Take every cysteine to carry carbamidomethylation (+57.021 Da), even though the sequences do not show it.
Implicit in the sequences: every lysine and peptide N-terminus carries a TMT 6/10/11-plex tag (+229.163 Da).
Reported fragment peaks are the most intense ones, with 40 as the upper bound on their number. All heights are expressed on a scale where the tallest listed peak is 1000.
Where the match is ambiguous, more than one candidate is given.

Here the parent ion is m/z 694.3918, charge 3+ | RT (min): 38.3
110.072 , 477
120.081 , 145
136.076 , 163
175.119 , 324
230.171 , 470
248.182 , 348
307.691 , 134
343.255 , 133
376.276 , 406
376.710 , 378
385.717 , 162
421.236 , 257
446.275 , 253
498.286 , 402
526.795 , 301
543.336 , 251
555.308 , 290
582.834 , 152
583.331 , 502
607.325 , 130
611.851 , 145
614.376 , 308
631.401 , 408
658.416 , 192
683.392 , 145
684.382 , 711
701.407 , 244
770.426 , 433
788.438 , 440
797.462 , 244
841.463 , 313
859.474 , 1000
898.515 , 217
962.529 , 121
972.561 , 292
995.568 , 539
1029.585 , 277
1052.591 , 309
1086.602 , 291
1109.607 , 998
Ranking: {"LEAASSALGGPTLTHAVTR": 0.99}
Monoisotopic mass: 2080.1480 Da | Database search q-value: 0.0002 | Species: Rattus norvegicus
Fragment ions: 110.072 = immonium H | 175.119 = y1 | 230.171 = whole tag | 343.255 = b1 | 446.275 = y4 | 498.286 = y9²⁺ | 526.795 = y10²⁺ | 543.336 = b3 | 555.308 = y11²⁺ | 583.331 = y5 | 611.851 = y12²⁺ | 614.376 = b4 | 683.392 = b5-H2O | 684.382 = y6 | 701.407 = b5 | 770.426 = b6-H2O | 788.438 = b6 | 797.462 = y7 | 841.463 = b7-H2O | 859.474 = b7 | 898.515 = y8 | 972.561 = b8 | 995.568 = y9 | 1029.585 = b9 | 1052.591 = y10 | 1086.602 = b10 | 1109.607 = y11

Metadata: This one is from Rattus norvegicus. Sample details: material: adenohypophysis; multiplexed conditions: negative control and GnRH (gonadorelin) treated. Proteolysis was carried out with trypsin. Instrument and fragmentation method: Q Exactive HF, HCD.